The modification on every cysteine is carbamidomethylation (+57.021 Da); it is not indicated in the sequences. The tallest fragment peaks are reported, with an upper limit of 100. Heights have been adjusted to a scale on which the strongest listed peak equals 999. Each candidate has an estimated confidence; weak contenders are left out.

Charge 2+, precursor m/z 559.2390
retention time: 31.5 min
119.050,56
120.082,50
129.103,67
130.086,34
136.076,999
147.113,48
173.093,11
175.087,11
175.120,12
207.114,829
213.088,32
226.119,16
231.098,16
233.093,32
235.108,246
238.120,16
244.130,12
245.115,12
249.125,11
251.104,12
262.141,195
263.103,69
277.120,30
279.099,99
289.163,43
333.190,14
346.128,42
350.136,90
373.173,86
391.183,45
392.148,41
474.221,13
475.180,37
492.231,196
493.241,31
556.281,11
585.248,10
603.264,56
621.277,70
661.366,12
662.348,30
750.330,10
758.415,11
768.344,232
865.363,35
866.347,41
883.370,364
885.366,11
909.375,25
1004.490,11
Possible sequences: {"AYDFETEDK": "high, 99%"}
Modified residues: none
Monoisotopic mass: 1116.4611 Da
Cleavages seen: 7 of 8
Source protein: Synaptonemal complex protein 3 (SYCP3, Q8IZU3)
Location: 24-32
Species: Homo sapiens
Residues the ladder does not order: A1-Y2
Ions assigned: y1 +K at 147.113; y2 +D at 262.141; y3 +E at 391.183; y4 +T at 492.231; y5 +E at 621.277; y6 +F at 768.344; y7 +D at 883.370; b2 +AY at 235.108; b3 +D at 350.136; y1-H2O at 129.103; y1-NH3 at 130.086; y2-H2O at 244.130; y2-NH3 at 245.115; y3-H2O at 373.173; y4-H2O at 474.221; y5-H2O at 603.264; y6-H2O at 750.330; y7-H2O at 865.363; y7-NH3 at 866.347; a2 at 207.114; int ET-H2O at 213.088; int ET at 231.098; int FE-CO at 249.125; int YD-CO at 251.104; int DF at 263.103; int FE at 277.120; int YD at 279.099; int TED at 346.128; int DFE at 392.148; imm(F) at 120.082; imm(Y) at 136.076

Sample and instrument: The biological source of the sample is Homo sapiens. Protease: trypsin. Precursor fragmentation: HCD.